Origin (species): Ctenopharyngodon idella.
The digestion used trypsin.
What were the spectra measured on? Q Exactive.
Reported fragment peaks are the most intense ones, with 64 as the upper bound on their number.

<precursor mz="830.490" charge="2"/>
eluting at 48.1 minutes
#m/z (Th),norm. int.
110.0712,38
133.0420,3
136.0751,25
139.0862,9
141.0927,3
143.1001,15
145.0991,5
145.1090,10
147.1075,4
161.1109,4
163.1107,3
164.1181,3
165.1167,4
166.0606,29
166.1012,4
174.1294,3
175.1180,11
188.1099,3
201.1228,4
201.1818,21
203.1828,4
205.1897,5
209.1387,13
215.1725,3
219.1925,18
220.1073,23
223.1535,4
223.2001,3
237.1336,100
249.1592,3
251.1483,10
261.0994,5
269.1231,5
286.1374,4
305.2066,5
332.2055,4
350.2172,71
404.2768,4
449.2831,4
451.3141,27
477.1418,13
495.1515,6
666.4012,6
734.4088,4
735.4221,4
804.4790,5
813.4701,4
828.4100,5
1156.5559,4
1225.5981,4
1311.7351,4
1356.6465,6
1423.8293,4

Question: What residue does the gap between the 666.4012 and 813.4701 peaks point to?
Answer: Difference 147.0689, in line with phenylalanine (F) (residue mass 147.0684).

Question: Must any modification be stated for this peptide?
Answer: Yep: an iTRAQ 8-plex tag on K12.

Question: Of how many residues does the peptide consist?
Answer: 12 residues long.

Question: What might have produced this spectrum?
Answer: VHLVGIDIFTNK[iTRAQ8plex]
Chance of being right: 99%
Other contenders: none

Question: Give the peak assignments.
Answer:
mz,ion
237.1336,b2
350.2172,b3
110.0712,Imm-H
451.3141,y1
209.1387,a2
251.1483,int. HL
666.4012,y3
223.1535,int. HL-28
286.1374,int. GID
1423.8293,y10
813.4701,y4
332.2055,b3-18
734.4088,b7
449.2831,b4

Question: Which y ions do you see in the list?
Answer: y1, y3, y4 and y10.

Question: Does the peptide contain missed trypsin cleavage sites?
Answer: The peptide contains none.